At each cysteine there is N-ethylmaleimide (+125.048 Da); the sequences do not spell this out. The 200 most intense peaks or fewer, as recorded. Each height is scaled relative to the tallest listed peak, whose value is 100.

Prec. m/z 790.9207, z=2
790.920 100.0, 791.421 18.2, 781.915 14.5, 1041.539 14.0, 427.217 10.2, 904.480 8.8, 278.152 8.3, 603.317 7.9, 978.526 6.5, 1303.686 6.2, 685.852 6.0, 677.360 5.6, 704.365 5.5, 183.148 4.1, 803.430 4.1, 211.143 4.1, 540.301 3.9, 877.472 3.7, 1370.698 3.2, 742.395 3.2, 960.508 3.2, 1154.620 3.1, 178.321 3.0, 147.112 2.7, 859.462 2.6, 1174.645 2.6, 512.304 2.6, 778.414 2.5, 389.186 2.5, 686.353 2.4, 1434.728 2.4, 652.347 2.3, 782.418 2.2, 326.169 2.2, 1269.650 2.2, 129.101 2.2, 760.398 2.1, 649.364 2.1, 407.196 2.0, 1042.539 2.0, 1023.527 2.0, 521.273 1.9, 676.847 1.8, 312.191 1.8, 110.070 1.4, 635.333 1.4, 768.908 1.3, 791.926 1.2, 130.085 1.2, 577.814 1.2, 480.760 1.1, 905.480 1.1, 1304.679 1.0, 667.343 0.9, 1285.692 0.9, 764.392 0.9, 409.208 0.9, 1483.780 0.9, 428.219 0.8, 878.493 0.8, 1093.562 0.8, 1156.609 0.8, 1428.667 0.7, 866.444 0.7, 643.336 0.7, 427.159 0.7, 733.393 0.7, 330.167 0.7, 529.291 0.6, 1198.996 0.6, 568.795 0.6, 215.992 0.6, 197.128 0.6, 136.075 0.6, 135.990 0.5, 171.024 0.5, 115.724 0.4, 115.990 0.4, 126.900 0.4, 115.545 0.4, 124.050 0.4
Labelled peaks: 790.920 prec^2; 791.421 prec^2 M+1; 781.915 prec-H2O^2; 1041.539 y9; 427.217 b4; 904.480 y8; 278.152 y2; 603.317 y5; 978.526 b9; 1303.686 b12; 685.852 y12^2; 677.360 b6; 704.365 y6; 183.148 a2; 803.430 y7; 211.143 b2; 540.301 b5; 877.472 b8; 1370.698 y12; 742.395 y13^2; 960.508 b9-H2O; 1154.620 y10; 147.112 y1; 859.462 b8-H2O; 1174.645 b11; 512.304 a5; 778.414 b7; 389.186 y3-H2O; 686.353 y12^2 M+1; 1434.728 b13; 652.347 b12^2; 782.418 prec-H2O^2 M+1; 326.169 PVE internal; 1269.650 y11; 129.101 y1-H2O; 760.398 b7-H2O; 649.364 a6; 407.196 y3; 1042.539 y9 M+1; 1023.527 y9-H2O; 521.273 y9^2; 676.847 y12-H2O^2; 312.191 b3; 110.070 imm. H; 635.333 y11^2; 791.926 prec^2 M+2; 130.085 y1-NH3; 577.814 y10^2; 480.760 b9-H2O^2; 905.480 y8 M+1; 1304.679 b12 M+1; 409.208 b4-H2O; 1483.780 y13; 428.219 b4 M+1; 643.336 b12-H2O^2; 733.393 y13-H2O^2; 330.167 LTD internal; 529.291 b10-H2O^2; 197.128 PV internal
Hits:
1. PLTDIHTVTPVEMK, probability 0.99
Elemental formula: C70H117N17O22S
Intensity explained: 95%
Cleavages seen: 12 of 13
Order taken from the database: P10-V11

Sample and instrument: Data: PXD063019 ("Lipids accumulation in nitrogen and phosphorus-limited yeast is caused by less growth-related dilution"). Species listed for the study: Yarrowia lipolytica and Rhodotorula toruloides. Sample conditions: strain: IFO0880; material: cells; method: label-free data-dependent acquisition, Orbitrap Fusion Lumos. Peptides were generated by digestion with trypsin. The method of fragmentation was HCD.